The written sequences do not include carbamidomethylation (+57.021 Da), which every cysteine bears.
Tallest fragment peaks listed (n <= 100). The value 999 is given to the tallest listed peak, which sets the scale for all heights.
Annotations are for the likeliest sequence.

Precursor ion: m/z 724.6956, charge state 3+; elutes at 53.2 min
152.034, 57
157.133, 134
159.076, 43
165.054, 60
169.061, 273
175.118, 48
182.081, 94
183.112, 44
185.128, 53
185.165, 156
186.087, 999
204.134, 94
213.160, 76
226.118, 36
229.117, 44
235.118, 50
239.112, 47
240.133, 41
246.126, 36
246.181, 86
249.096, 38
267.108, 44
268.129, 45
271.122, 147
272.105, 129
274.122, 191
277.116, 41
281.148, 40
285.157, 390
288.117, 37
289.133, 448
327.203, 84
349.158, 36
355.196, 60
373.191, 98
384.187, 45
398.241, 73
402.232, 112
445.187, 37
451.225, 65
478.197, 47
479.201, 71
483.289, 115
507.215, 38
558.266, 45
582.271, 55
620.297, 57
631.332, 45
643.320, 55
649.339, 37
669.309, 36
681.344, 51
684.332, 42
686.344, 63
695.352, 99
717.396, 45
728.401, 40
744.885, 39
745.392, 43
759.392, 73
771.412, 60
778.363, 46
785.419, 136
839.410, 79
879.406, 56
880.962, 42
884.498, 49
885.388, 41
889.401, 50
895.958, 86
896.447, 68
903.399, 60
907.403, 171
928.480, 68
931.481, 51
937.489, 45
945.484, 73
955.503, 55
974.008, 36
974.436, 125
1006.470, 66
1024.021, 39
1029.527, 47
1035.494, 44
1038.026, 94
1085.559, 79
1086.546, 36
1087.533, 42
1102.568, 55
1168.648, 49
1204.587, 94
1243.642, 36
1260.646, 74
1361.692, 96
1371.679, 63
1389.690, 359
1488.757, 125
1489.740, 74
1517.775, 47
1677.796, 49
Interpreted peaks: y2 +KG 204.134, y4 +PT 402.232, y8 785.419, y11 +GDK 1085.559, b2 +AI 185.128, b4 +EH 451.225, b4^2 226.118, b5 +M 582.271, b6 +S 669.309, b8 +SF 903.399, b9 +A 974.436, b10 +I 1087.533, y6-H2O^2 285.157, b8-H2O 885.388, a2 157.133, prec^2 1086.546
Top candidate: AIEHMSSFAIGDKPTNAPTKG - 0.99
Error: -1.4 ppm
Intensity explained: 17%
Bonds covered: 10 of 20
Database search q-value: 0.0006
Protein: Tartronate semialdehyde reductase (garR, Q1LMW1)
Residues: 283-303
Measured neutral mass: 2171.065 Da
Stretches of unproven order: A1-I2, E3-H4, S7-F8, G11-K13, P14-A17, P18-T19, K20-G21

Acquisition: Taxon: Cupriavidus metallidurans CH34. Sample details: medium: Tris-buffered mineral salt medium with sodium gluconate. Digest: trypsin. Fragment spectra were generated by HCD and measured on Orbitrap Exploris 480.